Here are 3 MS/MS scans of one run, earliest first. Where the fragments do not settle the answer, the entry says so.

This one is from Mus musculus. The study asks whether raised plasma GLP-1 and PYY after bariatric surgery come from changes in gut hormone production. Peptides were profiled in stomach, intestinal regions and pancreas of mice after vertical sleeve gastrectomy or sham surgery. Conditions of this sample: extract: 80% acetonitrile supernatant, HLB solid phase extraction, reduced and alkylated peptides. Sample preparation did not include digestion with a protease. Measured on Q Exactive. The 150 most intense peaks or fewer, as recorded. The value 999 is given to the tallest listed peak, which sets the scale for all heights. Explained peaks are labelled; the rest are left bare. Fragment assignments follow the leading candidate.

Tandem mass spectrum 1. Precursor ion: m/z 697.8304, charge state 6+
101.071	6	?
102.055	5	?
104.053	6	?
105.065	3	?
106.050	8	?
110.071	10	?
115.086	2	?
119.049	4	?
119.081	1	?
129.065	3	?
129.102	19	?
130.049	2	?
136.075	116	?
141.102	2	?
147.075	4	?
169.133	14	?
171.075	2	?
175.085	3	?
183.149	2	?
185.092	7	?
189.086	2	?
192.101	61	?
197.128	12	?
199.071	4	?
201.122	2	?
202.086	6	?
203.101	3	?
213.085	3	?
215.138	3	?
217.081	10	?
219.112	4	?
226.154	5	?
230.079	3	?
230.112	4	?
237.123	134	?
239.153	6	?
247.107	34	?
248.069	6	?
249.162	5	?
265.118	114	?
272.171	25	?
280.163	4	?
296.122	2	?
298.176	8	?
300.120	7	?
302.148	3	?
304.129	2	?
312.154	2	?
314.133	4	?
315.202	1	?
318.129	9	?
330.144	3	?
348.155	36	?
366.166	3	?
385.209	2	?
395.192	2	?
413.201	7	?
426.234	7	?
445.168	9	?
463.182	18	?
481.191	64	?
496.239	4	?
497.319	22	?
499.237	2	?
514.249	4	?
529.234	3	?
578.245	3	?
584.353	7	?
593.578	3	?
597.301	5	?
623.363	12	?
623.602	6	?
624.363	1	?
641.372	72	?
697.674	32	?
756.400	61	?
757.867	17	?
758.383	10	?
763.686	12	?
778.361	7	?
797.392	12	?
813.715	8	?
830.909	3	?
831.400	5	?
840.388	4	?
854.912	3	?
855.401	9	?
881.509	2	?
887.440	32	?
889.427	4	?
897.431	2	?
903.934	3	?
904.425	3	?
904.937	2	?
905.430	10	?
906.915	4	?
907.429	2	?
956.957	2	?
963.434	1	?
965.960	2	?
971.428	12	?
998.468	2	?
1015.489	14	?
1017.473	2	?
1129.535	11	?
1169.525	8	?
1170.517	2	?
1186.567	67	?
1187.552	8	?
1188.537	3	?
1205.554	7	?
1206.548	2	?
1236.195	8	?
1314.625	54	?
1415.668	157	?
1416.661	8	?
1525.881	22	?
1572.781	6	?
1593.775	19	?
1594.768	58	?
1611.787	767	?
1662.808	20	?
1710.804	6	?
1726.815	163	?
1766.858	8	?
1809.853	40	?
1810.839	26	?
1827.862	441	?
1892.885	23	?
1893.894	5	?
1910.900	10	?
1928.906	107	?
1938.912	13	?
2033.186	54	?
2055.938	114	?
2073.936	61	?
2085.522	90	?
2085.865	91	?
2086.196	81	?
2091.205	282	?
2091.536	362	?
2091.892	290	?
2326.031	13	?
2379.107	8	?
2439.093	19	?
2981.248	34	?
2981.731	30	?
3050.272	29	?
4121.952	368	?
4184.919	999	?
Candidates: not identified

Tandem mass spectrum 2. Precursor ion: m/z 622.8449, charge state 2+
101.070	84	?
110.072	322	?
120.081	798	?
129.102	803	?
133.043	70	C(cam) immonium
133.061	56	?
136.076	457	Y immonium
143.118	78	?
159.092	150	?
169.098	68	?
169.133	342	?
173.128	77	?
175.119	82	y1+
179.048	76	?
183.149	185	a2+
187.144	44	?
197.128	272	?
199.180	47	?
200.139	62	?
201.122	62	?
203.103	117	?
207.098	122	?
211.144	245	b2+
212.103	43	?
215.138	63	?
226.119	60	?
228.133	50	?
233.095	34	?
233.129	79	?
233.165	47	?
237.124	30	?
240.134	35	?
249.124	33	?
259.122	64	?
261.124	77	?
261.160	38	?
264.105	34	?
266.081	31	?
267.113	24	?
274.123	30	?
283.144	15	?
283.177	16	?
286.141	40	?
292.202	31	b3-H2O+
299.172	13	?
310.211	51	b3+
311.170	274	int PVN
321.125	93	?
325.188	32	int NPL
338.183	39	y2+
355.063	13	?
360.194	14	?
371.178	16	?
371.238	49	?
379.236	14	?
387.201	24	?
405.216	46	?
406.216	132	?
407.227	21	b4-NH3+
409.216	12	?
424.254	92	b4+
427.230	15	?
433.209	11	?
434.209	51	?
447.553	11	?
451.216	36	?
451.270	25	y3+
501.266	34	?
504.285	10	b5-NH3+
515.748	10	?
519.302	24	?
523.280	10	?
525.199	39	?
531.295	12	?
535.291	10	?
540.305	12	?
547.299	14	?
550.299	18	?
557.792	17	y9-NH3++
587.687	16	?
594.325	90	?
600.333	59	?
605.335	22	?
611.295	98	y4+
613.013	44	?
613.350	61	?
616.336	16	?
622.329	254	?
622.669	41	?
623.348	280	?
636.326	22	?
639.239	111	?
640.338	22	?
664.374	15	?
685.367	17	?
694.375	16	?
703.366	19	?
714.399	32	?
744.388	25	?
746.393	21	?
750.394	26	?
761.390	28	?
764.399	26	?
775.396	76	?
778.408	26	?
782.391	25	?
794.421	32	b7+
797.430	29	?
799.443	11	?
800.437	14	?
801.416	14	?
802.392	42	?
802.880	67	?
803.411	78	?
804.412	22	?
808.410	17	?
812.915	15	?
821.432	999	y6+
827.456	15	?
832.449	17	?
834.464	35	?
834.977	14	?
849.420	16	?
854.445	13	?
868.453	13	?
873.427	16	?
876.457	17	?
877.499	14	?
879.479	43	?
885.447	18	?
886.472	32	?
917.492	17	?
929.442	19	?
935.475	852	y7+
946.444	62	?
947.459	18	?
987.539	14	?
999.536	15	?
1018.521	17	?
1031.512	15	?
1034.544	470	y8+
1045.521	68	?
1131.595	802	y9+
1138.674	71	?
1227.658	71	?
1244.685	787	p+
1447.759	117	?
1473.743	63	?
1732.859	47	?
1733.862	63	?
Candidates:
  IPVNPLC(cam)IYR (0.98)

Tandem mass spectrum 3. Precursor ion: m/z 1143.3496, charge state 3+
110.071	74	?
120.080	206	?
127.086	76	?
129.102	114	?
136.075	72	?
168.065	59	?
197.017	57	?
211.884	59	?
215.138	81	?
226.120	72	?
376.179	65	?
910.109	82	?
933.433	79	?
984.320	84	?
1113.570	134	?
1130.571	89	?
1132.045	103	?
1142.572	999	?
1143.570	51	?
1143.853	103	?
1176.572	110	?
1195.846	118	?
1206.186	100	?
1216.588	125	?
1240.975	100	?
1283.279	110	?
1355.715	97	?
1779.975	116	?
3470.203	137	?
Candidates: not identified